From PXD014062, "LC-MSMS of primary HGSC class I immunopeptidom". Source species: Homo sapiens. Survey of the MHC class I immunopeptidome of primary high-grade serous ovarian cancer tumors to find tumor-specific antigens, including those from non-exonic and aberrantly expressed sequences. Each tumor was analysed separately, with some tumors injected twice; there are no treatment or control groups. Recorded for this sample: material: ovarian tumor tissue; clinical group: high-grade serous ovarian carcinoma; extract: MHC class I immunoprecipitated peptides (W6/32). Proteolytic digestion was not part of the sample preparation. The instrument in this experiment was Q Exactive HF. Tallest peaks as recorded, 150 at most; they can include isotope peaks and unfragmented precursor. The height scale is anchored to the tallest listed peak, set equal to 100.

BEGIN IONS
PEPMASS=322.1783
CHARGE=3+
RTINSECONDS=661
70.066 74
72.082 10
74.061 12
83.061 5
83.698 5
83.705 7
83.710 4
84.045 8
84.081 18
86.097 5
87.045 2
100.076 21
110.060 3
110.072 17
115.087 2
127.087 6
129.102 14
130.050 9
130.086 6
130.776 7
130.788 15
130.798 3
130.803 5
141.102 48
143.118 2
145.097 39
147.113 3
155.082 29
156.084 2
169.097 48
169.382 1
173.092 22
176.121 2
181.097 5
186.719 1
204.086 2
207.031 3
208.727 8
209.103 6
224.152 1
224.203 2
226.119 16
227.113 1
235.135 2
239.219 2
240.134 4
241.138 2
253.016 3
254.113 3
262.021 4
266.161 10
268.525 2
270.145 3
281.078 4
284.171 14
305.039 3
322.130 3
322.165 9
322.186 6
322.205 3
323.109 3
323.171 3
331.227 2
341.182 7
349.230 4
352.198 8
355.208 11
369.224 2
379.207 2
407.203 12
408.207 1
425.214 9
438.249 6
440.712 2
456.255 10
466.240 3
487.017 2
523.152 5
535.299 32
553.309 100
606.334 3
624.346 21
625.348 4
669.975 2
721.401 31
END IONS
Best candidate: ATAPAPTAHK
Assignment confidence: near certain
Modified residues: none | Monoisotopic mass: 963.5138 Da | Precursor mass error: -0.7 ppm | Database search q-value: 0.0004 | Source protein: Histone H1.10 (H1-10, Q92522) | Residues: 134-143 | Taxon: Homo sapiens | Order taken from the database: A1-T2
Fragment assignments: 70.066 imm(P); 74.061 y1(2+); 84.081 imm(K-NH3); 110.072 imm(H); 129.102 y1-H2O; 130.086 y1-NH3; 141.102 internal-AP-CO; 145.097 a2; 147.113 y1; 155.082 b2-H2O; 156.084 b2-H2O isotope; 169.097 internal-AP; 173.092 b2; 209.103 internal-AH; 226.119 b3-H2O; 240.134 internal-APA; 241.138 y7(3+); 266.161 y2-H2O; 270.145 internal-TAP; 284.171 y2; 341.182 b4; 352.198 y7-H2O(2+); 355.208 y3; 407.203 internal-PTAH; 408.207 internal-PTAH isotope; 438.249 y4-H2O; 456.255 y4; 535.299 y5-H2O; 553.309 y5; 606.334 y6-H2O; 624.346 y6; 625.348 y6 isotope; 721.401 y7